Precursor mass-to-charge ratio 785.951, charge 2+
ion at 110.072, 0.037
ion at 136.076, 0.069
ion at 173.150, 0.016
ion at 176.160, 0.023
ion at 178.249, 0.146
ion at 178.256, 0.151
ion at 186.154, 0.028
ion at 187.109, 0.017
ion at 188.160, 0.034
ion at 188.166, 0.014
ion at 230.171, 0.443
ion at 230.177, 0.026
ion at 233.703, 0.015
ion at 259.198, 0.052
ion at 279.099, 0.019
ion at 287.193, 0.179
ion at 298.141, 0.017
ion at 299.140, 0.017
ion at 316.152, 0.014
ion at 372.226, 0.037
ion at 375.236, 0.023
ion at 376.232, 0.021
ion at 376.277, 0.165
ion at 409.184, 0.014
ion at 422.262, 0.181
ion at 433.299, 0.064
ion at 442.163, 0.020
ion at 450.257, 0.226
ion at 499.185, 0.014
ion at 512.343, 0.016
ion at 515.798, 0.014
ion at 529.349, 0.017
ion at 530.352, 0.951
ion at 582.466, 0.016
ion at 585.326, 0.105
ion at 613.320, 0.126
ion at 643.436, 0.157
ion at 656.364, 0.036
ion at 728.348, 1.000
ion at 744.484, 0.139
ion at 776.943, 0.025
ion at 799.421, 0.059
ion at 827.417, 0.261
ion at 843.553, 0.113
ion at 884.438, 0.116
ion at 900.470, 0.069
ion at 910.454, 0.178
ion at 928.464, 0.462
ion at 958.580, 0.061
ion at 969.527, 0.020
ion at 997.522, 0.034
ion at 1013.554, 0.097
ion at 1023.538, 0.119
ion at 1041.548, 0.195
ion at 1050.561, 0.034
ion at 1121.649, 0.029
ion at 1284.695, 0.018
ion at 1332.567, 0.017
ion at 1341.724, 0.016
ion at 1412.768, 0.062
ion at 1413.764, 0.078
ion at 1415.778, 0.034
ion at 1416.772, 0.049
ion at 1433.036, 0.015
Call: (tmt)-GYYDVTLPGK(tmt), probability 99%
Modifications: a TMT 6/10/11-plex tag on the N-terminus and a TMT 6/10/11-plex tag on K10 | Monoisotopic mass: 1569.8808 Da | Intensity explained: 82% | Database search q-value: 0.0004 | Observed mass: 1569.887 Da | Order taken from the database: none
Assignments: b4 (728.348); y3 (530.352); b6 (928.464); intact tag (230.171); b5 (827.417); b2 (450.257); b7 (1041.548); a2 (422.262); b1 (287.193); b6-H2O (910.454); y1 (376.277); y4 (643.436); y5 (744.484); b3 (613.320); b7-H2O (1023.538); y6 (843.553); a3 (585.326); a7 (1013.554); imm Y (136.076); a6 (900.470); y2 (433.299); y7 (958.580); a5 (799.421); a1 (259.198); y8 (1121.649); precursor-H2O 2+ (776.943); internal-YYD (442.163); internal-YD (279.099); internal-DVT-H2O (298.141); y3-H2O (512.343); internal-DVT (316.152)

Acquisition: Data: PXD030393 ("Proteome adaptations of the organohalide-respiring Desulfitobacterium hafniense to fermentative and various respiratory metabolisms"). The biological source of the sample is Desulfitobacterium hafniense DCB-2. Sample details: strain: DCB-2; material: cells; extract: OFF-Gel peptide fraction; fraction: 04. Cleaved with trypsin. Fragment spectra were generated by HCD and measured on Orbitrap Fusion Lumos.